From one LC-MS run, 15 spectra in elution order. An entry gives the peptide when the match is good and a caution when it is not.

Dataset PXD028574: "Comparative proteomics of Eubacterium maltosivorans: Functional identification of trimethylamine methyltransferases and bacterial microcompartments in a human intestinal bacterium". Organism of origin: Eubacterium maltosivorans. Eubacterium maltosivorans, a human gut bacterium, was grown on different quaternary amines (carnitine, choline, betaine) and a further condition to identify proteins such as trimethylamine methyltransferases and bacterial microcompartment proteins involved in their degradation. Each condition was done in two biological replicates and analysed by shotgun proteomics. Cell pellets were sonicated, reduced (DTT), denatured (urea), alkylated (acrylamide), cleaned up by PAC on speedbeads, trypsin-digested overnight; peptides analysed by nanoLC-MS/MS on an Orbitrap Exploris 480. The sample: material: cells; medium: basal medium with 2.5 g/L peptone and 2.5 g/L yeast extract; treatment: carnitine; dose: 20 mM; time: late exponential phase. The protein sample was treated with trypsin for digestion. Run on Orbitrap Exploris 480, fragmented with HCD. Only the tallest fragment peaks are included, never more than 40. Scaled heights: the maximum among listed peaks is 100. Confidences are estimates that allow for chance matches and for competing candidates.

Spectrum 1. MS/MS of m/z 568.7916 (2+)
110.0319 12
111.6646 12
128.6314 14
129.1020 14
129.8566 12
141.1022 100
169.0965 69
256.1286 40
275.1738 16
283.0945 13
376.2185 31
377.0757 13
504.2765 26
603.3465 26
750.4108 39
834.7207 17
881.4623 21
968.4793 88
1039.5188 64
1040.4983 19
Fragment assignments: y1-H2O 129.1020, a2 141.1022, b2 169.0965, b3 256.1286, y3 275.1738, y4 376.2185, y5 504.2765, y6 603.3465, y7 750.4108, y8 881.4623, y9 968.4793, y10 1039.5188
Possible peptides:
1) PASMFVQTAGK [secure, 99%]
Monoisotopic mass: 1135.5696 Da
Precursor error: -0.8 ppm
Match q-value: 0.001
Protein match: Phosphocarrier protein HPr (CPZ25_016910, A0A4P9CBM9)

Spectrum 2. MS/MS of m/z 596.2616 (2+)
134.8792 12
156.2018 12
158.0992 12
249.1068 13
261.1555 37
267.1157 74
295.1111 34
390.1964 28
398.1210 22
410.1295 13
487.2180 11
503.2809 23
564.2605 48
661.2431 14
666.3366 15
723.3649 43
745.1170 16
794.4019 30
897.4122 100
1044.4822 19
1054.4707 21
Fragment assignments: y3 261.1555, a2 267.1157, b2 295.1111, y4 390.1964, b3 398.1210, y5 503.2809, p-CH4SO^2 564.2605, y6 666.3366, y7 723.3649, y8 794.4019, y9 897.4122, y10 1044.4822
Possible peptides:
1) M(ox)FCAGYLEGGK [secure, 99%]
Monoisotopic mass: 1190.5100 Da
Precursor error: -1.1 ppm
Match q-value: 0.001
Protein match: Serine protease 1 (PRSS1, P00760)
Peptide ends: one end was not made by the enzyme

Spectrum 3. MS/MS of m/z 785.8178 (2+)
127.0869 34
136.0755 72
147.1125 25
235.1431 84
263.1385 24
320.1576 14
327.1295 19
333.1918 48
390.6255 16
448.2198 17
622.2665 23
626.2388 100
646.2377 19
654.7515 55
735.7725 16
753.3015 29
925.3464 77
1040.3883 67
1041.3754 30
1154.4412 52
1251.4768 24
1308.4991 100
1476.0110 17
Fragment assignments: Y immonium 136.0755, y1 147.1125, a2 235.1431, b2 263.1385, b3 320.1576, int PND 327.1295, y2 333.1918, y3 448.2198, y4 622.2665, y10^2 626.2388, y11-NH3^2 646.2377, y11^2 654.7515, y5 753.3015, y7 925.3464, y8 1040.3883, y9 1154.4412, y10 1251.4768, y11 1308.4991
Possible peptides:
1) VYGPNDGDMC(pam)DWK [probable, 90%]
Monoisotopic mass: 1569.6228 Da
Precursor error: -1.1 ppm
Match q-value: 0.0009
Protein match: Dihydrodipicolinate reductase (CPZ25_000470, A0A4P9C3A1)

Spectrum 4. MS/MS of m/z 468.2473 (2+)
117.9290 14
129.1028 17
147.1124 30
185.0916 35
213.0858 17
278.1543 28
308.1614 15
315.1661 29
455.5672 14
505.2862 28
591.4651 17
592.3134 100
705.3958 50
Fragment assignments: y1-H2O 129.1028, y1 147.1124, b2-H2O 213.0858, y2 278.1543, int LSN 315.1661, y4 505.2862, y5 592.3134, y6 705.3958
Possible peptides:
1) ETLSNLMK [secure, 99%]
Monoisotopic mass: 934.4794 Da
Precursor error: +0.7 ppm
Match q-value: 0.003
Protein match: Rubrerythrin family protein (CPZ25_016520, A0A4P9CB56)
Peptide ends: one end was not made by the enzyme

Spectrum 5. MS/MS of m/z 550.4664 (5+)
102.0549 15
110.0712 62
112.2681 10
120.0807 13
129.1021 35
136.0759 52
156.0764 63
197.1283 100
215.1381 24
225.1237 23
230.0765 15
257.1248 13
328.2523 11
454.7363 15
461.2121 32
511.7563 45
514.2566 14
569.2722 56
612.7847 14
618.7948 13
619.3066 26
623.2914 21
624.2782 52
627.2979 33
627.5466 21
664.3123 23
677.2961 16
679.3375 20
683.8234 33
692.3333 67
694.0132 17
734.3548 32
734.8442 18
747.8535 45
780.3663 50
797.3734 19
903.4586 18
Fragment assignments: a1 102.0549, H immonium 110.0712, F immonium 120.0807, Y immonium 136.0759, y1 156.0764, a2 215.1381, b2-H2O 225.1237, int N(deam)N 230.0765, y2 257.1248, y8^2 454.7363, y4 461.2121, y9^2 511.7563, y10^2 569.2722, y11^2 618.7948, y5 624.2782, b6-H2O 677.2961, b13-H2O^2 683.8234, b14-H2O^2 747.8535, y7 780.3663, y15^2 797.3734, b8-H2O 903.4586
Possible peptides:
1) ELDEAHILPHGGDQVN(deam)NKGVYGFTH [favoured, 65%]
2) ELDEAHILPHGGDQVNN(deam)KGVYGFTH [outside chance, 25%]
Protein match: Glutamate decarboxylase (CPZ25_017700, A0A4P9CDW7)

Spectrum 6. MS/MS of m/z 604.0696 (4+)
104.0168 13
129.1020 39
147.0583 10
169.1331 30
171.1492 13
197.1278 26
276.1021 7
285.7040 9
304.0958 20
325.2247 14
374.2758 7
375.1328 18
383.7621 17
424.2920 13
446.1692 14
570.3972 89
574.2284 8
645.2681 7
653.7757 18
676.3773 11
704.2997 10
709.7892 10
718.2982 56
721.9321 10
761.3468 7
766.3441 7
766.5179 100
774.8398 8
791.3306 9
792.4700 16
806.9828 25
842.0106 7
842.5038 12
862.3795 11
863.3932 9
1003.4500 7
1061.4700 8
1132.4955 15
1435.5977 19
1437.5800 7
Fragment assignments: y1-H2O 129.1020, a1 147.0583, int VP-CO 169.1331, int VP 197.1278, a2 276.1021, y5^2 285.7040, b2 304.0958, int PVK 325.2247, y3 374.2758, b3 375.1328, y7^2 383.7621, int VPVK 424.2920, b4 446.1692, y5 570.3972, b5 574.2284, b6 645.2681, b12^2 653.7757, b13-NH3^2 709.7892, b13^2 718.2982, y7 766.5179, b14^2 774.8398, b13 1435.5977
Possible peptides:
1) C(pam)EAAQAAGRFDDEIVPVPVKVK [favoured, 75%]

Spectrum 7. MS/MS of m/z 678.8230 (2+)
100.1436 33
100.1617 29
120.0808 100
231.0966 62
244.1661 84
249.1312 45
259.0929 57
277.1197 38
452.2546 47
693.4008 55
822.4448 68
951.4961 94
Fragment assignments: F immonium 120.0808, a2 231.0966, y2 244.1661, b2 259.0929, int EF 277.1197, y4 452.2546, y6 693.4008, y7 822.4448, y8 951.4961
Possible peptides:
1) EEFEEQIAHPK [secure, 99%]
Monoisotopic mass: 1355.6357 Da
Precursor error: -3.2 ppm
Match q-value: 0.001
Protein match: Dihydrodipicolinate reductase (CPZ25_000470, A0A4P9C3A1)
Peptide ends: one end was not made by the enzyme

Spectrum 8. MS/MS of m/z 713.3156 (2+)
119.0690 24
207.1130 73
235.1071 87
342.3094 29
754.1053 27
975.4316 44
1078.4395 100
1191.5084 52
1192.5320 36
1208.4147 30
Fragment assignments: a2 207.1130, b2 235.1071, y8 975.4316, y9 1078.4395, y10 1191.5084
Possible peptides:
1) SFICC(pam)SSTFMTK [outside chance, 35%]

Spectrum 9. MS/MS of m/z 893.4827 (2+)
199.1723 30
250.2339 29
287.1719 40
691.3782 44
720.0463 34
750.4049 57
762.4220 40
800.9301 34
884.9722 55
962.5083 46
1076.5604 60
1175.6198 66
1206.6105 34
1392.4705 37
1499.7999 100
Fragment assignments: b3 287.1719, y14^2 750.4049, y7 762.4220, y15^2 800.9301, p-NH3^2 884.9722, y9 962.5083, y10 1076.5604, y11 1175.6198, y14 1499.7999
Possible peptides:
1) GKTPVQVNEAAGFVVNR [probable, 90%]
Monoisotopic mass: 1784.9533 Da
Precursor error: -1.4 ppm
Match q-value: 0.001
Protein match: 3-hydroxybutyryl-CoA dehydrogenase (CPZ25_015205, A0A4P9CAI7)
Peptide ends: one end was not made by the enzyme

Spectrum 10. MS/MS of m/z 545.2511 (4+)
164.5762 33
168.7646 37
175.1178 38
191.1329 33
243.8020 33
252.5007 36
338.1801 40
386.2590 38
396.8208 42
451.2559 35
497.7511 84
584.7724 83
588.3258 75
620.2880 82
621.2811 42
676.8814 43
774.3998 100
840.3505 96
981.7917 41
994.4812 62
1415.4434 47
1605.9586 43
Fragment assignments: y1 175.1178, y2 338.1801, y7^2 497.7511, y8^2 584.7724, y4 588.3258, y9^2 620.2880, y15^3 621.2811, y5 774.3998, b8 840.3505, y7 994.4812
Possible peptides:
1) TQSHEADAVAC(pam)GYWHLYR [probable, 90%]
Monoisotopic mass: 2176.9749 Da
Precursor error: +0.2 ppm
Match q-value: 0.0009
Protein match: Pyruvate:ferredoxin oxidoreductase (nifJ, A0A4P9C5U9)

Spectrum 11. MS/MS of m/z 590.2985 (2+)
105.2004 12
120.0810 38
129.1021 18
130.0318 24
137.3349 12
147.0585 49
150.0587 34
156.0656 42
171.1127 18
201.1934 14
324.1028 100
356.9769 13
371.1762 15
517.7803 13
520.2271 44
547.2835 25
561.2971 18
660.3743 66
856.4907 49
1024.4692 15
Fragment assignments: F immonium 120.0810, b2 171.1127, y3 324.1028, y5 520.2271, b5 561.2971, b6 660.3743, b8 856.4907
Possible peptides:
1) LGFDKVPVCMA [favoured, 75%]

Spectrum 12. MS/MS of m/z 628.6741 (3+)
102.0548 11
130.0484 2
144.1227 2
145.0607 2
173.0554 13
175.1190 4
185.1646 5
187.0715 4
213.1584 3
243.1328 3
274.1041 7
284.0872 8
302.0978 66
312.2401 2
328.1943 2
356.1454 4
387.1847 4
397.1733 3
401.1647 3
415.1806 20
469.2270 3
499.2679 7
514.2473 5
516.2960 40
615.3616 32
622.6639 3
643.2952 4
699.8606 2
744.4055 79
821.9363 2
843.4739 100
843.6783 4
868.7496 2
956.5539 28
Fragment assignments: E immonium 102.0548, a2 145.0607, b2 173.0554, y1 175.1190, a3 274.1041, b3-H2O 284.0872, b3 302.0978, a4 387.1847, b4-H2O 397.1733, b4 415.1806, b5 514.2473, p-NH3^3 622.6639, b6 643.2952
Possible peptides:
1) DGEIVEVPMLRSWPVR at M+1 [uncertain, 60%]

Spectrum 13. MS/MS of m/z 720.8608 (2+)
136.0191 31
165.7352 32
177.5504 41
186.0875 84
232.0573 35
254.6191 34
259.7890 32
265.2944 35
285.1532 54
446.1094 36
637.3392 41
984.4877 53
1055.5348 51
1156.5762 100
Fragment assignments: b2 186.0875, b3 285.1532, y5 637.3392, y8 984.4877, y9 1055.5348, y10 1156.5762
Possible peptides:
1) NAVTAFEAPHLDR [probable, 90%]
Monoisotopic mass: 1439.7157 Da
Precursor error: -6.0 ppm
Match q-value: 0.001
Protein match: Phosphate butyryltransferase (CPZ25_017115, A0A4P9CBH7)
Peptide ends: one end was not made by the enzyme

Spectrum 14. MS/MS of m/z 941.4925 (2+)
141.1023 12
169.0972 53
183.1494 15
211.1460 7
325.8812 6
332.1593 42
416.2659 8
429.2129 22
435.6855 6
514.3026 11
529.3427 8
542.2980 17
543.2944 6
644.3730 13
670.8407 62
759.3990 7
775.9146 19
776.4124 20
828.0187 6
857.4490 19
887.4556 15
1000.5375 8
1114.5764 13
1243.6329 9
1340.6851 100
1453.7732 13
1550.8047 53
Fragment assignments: a2 141.1023, b2 169.0972, int PL-CO 183.1494, int PL 211.1460, b3 332.1593, y3 416.2659, b4 429.2129, a5 514.3026, y4 529.3427, b5 542.2980, y5 644.3730, y11^2 670.8407, y6 759.3990, y13^2 775.9146, y13^2 13C 776.4124, y14^2 857.4490, y7 887.4556, y8 1000.5375, y9 1114.5764, y10 1243.6329, y11 1340.6851, y12 1453.7732, y13 1550.8047
Possible peptides:
1) PAYPLPENLQDDIIQR [secure, 99%]
Monoisotopic mass: 1880.9632 Da
Precursor error: +3.8 ppm
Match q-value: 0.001
Protein match: Glutamate decarboxylase (CPZ25_017700, A0A4P9CDW7)
Peptide ends: one end was not made by the enzyme

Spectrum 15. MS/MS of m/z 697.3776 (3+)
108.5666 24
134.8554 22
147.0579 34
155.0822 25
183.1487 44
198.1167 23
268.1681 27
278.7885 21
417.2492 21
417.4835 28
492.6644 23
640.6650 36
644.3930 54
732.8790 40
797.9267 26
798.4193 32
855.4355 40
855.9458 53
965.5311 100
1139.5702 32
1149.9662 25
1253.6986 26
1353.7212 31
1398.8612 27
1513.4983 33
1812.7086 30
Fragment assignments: b3 268.1681, y5 644.3930, y12-NH3^2 732.8790, y13^2 797.9267, y14^2 855.4355, y8 965.5311, y9 1139.5702, y11 1353.7212
Possible peptides:
1) LGPLDIQTIC(pam)PSHGLIWR [uncertain, 40%]